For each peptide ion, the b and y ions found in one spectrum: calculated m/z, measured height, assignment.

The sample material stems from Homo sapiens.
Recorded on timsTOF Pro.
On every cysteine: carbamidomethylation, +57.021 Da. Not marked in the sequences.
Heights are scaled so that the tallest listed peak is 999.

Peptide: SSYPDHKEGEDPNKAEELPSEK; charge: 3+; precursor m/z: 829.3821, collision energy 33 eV
363.1874 ... 409 (y3)
460.2402 ... 127 (y4)
573.3243 ... 427 (y5)
621.3223 ... 445 (y11^2+)
623.2546 ... 518 (b11^2+)
792.8499 ... 472 (b14^2+)
828.3685 ... 608 (b15^2+)
831.4094 ... 754 (y7)
892.8897 ... 999 (b16^2+)
902.4465 ... 245 (y8)
1075.0059 ... 191 (y19^2+)
1245.5018 ... 536 (b11)

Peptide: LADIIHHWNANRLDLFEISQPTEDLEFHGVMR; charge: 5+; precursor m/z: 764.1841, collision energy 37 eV
300.1554 ... 612 (b3)
300.1577 ... 214 (y5^2+)
306.1594 ... 550 (y2)
413.2395 ... 245 (b4)
462.2493 ... 438 (y4)
494.7553 ... 764 (y8^2+)
526.3235 ... 235 (b5)
552.2687 ... 530 (y9^2+)
599.3082 ... 428 (y5)
616.7900 ... 805 (y10^2+)
663.3824 ... 408 (b6)
667.3139 ... 326 (y11^2+)
715.8403 ... 999 (y12^2+)
746.3766 ... 255 (y6)
835.4315 ... 601 (b14^2+)
875.4193 ... 540 (y7)
891.9736 ... 581 (b15^2+)
965.5078 ... 612 (b16^2+)
986.5207 ... 143 (b8)
988.5033 ... 102 (y8)
1030.0291 ... 775 (b17^2+)
1103.5303 ... 489 (y9)
1130.0870 ... 428 (b19^2+)
1333.6205 ... 255 (y11)
1359.1713 ... 581 (y23^2+)
1430.6732 ... 245 (y12)

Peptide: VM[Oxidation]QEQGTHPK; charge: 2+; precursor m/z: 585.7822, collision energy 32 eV
244.1656 ... 225 (y2)
375.1697 ... 293 (b3)
381.2245 ... 533 (y3)
482.2722 ... 180 (y4)
504.2122 ... 75 (b4)
539.2936 ... 90 (y5)
667.3522 ... 83 (y6)
796.3948 ... 999 (y7)
924.4534 ... 300 (y8)
927.3989 ... 353 (b8)

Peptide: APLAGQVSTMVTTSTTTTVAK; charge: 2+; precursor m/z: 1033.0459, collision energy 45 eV
282.1812 ... 559 (b3)
353.2183 ... 416 (b4)
410.2398 ... 820 (b5)
418.2660 ... 285 (y4)
519.3137 ... 297 (y5)
538.2984 ... 333 (b6)
620.3614 ... 559 (y6)
637.3668 ... 999 (b7)
721.4091 ... 738 (y7)
724.3988 ... 250 (b8)
808.4411 ... 523 (y8)
825.4465 ... 131 (b9)
909.4888 ... 262 (y9)
956.4870 ... 666 (b10)
1010.5364 ... 428 (y10)
1055.5554 ... 143 (b11)
1109.6049 ... 404 (y11)
1240.6454 ... 262 (y12)
1428.7251 ... 523 (y14)

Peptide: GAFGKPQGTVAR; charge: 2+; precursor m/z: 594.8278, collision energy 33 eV
246.1561 ... 272 (y2)
276.1343 ... 241 (b3)
461.2507 ... 63 (b5)
503.2936 ... 492 (y5)
631.3522 ... 356 (y6)
728.4050 ... 999 (y7)
913.5214 ... 272 (y9)